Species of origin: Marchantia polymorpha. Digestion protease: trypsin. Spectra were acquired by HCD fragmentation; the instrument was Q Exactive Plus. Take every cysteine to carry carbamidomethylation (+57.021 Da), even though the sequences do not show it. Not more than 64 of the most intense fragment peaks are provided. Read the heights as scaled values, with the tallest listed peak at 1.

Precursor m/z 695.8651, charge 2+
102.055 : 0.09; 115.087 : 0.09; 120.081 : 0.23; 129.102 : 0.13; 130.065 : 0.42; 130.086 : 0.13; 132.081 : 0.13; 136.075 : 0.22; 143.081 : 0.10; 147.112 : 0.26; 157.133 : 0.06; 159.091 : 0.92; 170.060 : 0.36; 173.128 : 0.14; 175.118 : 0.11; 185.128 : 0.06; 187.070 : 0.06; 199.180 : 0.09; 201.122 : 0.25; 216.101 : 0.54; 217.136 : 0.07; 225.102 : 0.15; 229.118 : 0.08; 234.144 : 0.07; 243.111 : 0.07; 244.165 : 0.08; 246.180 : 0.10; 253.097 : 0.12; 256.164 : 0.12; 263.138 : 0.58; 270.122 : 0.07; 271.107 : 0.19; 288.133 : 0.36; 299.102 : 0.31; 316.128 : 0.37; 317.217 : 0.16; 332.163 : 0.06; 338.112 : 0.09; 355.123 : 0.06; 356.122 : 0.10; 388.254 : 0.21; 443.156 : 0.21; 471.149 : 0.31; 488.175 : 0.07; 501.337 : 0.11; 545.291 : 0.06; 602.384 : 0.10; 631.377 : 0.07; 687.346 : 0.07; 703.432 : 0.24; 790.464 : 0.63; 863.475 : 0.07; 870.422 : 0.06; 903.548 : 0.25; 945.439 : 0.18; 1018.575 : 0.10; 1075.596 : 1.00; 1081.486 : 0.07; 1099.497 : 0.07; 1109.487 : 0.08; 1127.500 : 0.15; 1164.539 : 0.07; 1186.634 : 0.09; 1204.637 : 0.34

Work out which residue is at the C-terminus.
Lysine (K)

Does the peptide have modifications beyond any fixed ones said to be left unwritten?
Nope.

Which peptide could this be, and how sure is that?
WEGDLSTTLAAVK
Estimated confidence: confident
Other possibilities: none close

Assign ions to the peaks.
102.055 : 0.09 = imm. E; 115.087 : 0.09 = internal AA-CO; 120.081 : 0.23 = unassigned; 129.102 : 0.13 = y1-H2O; 130.065 : 0.42 = unassigned; 130.086 : 0.13 = y1-NH3; 132.081 : 0.13 = unassigned; 136.075 : 0.22 = unassigned; 143.081 : 0.10 = internal AA; 147.112 : 0.26 = y1; 157.133 : 0.06 = internal LA-CO; 159.091 : 0.92 = imm. W; 170.060 : 0.36 = unassigned; 173.128 : 0.14 = internal LS-CO; 175.118 : 0.11 = unassigned; 185.128 : 0.06 = internal LA; 187.070 : 0.06 = internal EG; 199.180 : 0.09 = unassigned; 201.122 : 0.25 = internal LS; 216.101 : 0.54 = unassigned; 217.136 : 0.07 = unassigned; 225.102 : 0.15 = unassigned; 229.118 : 0.08 = internal DL; 234.144 : 0.07 = unassigned; 243.111 : 0.07 = unassigned; 244.165 : 0.08 = unassigned; 246.180 : 0.10 = y2; 253.097 : 0.12 = unassigned; 256.164 : 0.12 = internal LAA; 263.138 : 0.58 = unassigned; 270.122 : 0.07 = unassigned; 271.107 : 0.19 = unassigned; 288.133 : 0.36 = a2; 299.102 : 0.31 = unassigned; 316.128 : 0.37 = b2; 317.217 : 0.16 = y3; 332.163 : 0.06 = unassigned; 338.112 : 0.09 = unassigned; 355.123 : 0.06 = unassigned; 356.122 : 0.10 = unassigned; 388.254 : 0.21 = y4; 443.156 : 0.21 = unassigned; 471.149 : 0.31 = unassigned; 488.175 : 0.07 = b4; 501.337 : 0.11 = y5; 545.291 : 0.06 = unassigned; 602.384 : 0.10 = y6; 631.377 : 0.07 = unassigned; 687.346 : 0.07 = prec-NH3++; 703.432 : 0.24 = y7; 790.464 : 0.63 = y8; 863.475 : 0.07 = unassigned; 870.422 : 0.06 = unassigned; 903.548 : 0.25 = y9; 945.439 : 0.18 = unassigned; 1018.575 : 0.10 = y10; 1075.596 : 1.00 = y11; 1081.486 : 0.07 = unassigned; 1099.497 : 0.07 = unassigned; 1109.487 : 0.08 = unassigned; 1127.500 : 0.15 = unassigned; 1164.539 : 0.07 = unassigned; 1186.634 : 0.09 = y12-H2O; 1204.637 : 0.34 = y12